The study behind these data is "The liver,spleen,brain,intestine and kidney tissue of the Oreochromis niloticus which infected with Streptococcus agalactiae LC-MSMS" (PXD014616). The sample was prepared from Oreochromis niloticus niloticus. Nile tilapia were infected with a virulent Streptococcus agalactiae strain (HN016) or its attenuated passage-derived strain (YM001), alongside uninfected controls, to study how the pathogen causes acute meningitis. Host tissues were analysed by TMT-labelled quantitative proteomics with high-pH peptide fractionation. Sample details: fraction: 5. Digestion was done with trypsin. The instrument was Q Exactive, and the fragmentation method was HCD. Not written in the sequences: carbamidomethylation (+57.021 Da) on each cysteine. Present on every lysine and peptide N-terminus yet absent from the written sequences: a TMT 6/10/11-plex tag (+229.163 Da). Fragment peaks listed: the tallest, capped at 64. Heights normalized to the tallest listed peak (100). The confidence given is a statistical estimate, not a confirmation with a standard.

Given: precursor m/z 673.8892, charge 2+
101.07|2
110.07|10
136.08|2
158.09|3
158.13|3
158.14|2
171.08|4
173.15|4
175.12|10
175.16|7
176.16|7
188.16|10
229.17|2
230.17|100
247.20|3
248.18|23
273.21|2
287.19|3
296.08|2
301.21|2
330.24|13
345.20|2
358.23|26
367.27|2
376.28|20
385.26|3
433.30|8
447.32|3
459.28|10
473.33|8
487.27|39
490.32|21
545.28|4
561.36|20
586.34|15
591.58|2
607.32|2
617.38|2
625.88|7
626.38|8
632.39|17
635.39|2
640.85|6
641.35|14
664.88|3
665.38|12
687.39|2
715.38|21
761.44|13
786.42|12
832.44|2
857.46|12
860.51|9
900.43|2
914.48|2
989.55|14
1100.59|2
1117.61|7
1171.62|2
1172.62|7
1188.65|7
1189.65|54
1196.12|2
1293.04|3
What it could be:
#1 QEVEAAGGK [secure, 99%]
Formula: C52[13C]8H101N13[15N]2O19
Precursor error: +2.3 ppm
Share of listed intensity explained: 60%
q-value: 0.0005
From protein: Hydroxysteroid dehydrogenase-like protein 2 (HSDL2, I3K3U0)
Protein positions: 59-67
Taxon: Oreochromis niloticus
Neutral mass: 1345.764 Da
Residues the ladder does not order: none
Assignments:
m/z 101.07: immonium Q
m/z 230.17: intact tag
m/z 330.24: a1
m/z 358.23: b1
m/z 376.28: y1
m/z 433.30: y2
m/z 459.28: a2
m/z 487.27: b2
m/z 490.32: y3
m/z 561.36: y4
m/z 586.34: b3
m/z 632.39: y5
m/z 664.88: p-H2O++
m/z 665.38: p-NH3++
m/z 687.39: a4
m/z 715.38: b4
m/z 761.44: y6
m/z 786.42: b5
m/z 857.46: b6
m/z 860.51: y7
m/z 914.48: b7
m/z 989.55: y8